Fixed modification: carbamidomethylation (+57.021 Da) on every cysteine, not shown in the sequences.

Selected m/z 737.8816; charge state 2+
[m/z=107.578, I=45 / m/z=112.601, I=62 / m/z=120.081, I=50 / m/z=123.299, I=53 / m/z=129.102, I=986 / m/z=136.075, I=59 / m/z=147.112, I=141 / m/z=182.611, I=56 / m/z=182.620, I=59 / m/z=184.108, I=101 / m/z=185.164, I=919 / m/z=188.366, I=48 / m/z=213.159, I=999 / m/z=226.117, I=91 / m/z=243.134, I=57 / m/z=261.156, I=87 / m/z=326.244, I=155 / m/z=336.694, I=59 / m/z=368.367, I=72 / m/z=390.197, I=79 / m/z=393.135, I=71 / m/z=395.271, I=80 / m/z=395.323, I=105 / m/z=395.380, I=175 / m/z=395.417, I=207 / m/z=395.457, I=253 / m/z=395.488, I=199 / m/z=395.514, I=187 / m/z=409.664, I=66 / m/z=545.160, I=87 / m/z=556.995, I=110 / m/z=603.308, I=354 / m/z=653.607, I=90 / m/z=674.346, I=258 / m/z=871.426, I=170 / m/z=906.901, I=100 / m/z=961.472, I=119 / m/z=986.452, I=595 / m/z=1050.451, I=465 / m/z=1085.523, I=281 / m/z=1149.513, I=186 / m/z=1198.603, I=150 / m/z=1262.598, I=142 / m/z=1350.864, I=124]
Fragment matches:
ion	m/z
b2	213.16
y1-H2O	129.10
a2	185.16
y10-CH4SO	986.45
y10	1050.45
y6	603.31
y11-CH4SO	1085.52
y7	674.35
y11	1149.51
y9-CH4SO	871.43
b3	326.24
y12-CH4SO	1198.60
y12	1262.60
y1	147.11
y2	261.16
y3	390.20
Potential peptides:
1) IVIVDNM(+15.99)AGGVENK: 0.99
PTMs: oxidation on M7
Elemental formula: C62H107N17O22S
Precursor error: -0.7 ppm
Backbone bonds with an ion: 8 of 13
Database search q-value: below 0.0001
Neutral mass: 1473.749 Da
Order taken from the database: I1-V2, D5-M7, G9-V11

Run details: The material is from Schistosoma mansoni. Experimental condition: material: esophageal fragment of adult worm; time: adult, 45 days after mouse infection. Digestion enzyme: trypsin. Mass spectrometer: Q Exactive HF.